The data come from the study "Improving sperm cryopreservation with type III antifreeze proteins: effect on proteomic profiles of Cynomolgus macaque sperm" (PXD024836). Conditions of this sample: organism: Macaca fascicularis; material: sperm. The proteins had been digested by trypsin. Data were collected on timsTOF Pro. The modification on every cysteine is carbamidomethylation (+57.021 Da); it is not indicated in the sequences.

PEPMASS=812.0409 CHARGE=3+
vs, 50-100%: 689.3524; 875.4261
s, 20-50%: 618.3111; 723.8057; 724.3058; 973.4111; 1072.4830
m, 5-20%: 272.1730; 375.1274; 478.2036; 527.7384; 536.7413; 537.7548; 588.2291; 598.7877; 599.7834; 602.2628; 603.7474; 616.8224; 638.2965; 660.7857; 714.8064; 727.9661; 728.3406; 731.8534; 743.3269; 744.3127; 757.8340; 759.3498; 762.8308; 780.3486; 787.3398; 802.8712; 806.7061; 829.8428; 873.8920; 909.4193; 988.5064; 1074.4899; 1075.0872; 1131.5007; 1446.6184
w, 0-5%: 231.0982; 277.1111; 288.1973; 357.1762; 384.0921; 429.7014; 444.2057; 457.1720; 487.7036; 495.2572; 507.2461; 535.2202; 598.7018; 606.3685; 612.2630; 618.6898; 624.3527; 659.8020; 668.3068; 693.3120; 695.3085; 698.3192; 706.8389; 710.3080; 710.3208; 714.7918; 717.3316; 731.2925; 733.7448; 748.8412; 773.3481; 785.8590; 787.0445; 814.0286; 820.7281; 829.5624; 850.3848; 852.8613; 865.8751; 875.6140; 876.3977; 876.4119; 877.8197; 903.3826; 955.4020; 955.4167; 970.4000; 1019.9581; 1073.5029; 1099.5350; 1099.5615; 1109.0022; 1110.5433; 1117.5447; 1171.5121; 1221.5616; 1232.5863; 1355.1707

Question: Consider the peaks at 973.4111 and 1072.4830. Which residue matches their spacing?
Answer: The gap equals 99.0719 and corresponds to valine (V), which has a residue mass of 99.0684.

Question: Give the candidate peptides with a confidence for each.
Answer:
#1 ELHSEFTEVMNEIWASDQIR, 0.99

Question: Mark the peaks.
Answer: 288.1973: y2, 375.1274: int MNE, 429.7014: y7-NH3^2, 444.2057: int SDQI, 478.2036: b8-H2O^2, 527.7384: b9-H2O^2, 536.7413: b9^2, 602.2628: b10^2, 618.3111: y5, 689.3524: y6, 714.8064: b12-H2O^2, 723.8057: b12^2, 724.3058: b12^2 isotope, 743.3269: b6, 780.3486: b13^2, 875.4261: y7, 955.4167: b8-H2O, 973.4111: b8, 988.5064: y8, 1072.4830: b9, 1099.5350: y9-H2O, 1117.5447: y9, 1446.6184: b12

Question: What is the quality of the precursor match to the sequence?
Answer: Calculated m/z 812.0496 implies an error of -10.8 ppm.

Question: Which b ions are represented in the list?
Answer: b6, b8, b9, b10, b12 and b13.

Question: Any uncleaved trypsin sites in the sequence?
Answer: No missed cleavages.